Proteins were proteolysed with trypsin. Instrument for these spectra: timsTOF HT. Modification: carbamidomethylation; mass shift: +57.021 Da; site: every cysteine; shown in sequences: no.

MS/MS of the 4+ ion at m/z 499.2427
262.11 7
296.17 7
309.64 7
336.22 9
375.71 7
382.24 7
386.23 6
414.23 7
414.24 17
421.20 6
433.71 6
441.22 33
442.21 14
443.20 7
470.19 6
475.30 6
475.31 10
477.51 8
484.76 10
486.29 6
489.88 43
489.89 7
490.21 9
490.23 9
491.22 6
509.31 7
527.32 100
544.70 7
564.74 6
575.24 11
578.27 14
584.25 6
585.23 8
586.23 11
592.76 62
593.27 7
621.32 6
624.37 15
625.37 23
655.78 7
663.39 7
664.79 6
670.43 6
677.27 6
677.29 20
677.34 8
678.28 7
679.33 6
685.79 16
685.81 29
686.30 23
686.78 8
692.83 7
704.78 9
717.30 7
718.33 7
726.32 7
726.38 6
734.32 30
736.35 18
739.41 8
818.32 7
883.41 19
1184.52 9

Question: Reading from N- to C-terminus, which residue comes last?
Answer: Arginine, symbol R.

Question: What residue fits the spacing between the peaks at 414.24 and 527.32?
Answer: Delta = 113.08; match: leucine or isoleucine (L/I) (residue mass 113.08).

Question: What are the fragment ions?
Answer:
* 441.22 = y3 +HER
* 578.27 = y4 +H
* 679.33 = y5 +T
* 736.35 = y6 +G
* 883.41 = y7 +F
* 442.21 = y7++
* 1184.52 = y10 +GED
* 592.76 = y10++
* 685.79 = y11++ +W
* 734.32 = y12++ +P
* 489.88 = y12+++
* 414.24 = b4
* 527.32 = b5 +I
* 624.37 = b6 +P
* 718.33 = y6-H2O
* 491.22 = y8-NH3++
* 584.25 = y10-NH3++
* 677.29 = y11-NH3++
* 509.31 = b5-H2O
* 585.23 = int. PWGED
* 686.30 = y11++ isotope

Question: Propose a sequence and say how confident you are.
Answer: KGVEIPWGEDFGTHHER
Certainty: 99%

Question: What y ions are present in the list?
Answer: y3, y4, y5, y6, y7, y10, y11 and y12.

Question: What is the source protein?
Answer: Asparagine--tRNA ligase (NEF87_004514, A0ABY6I088), residues 295 to 311.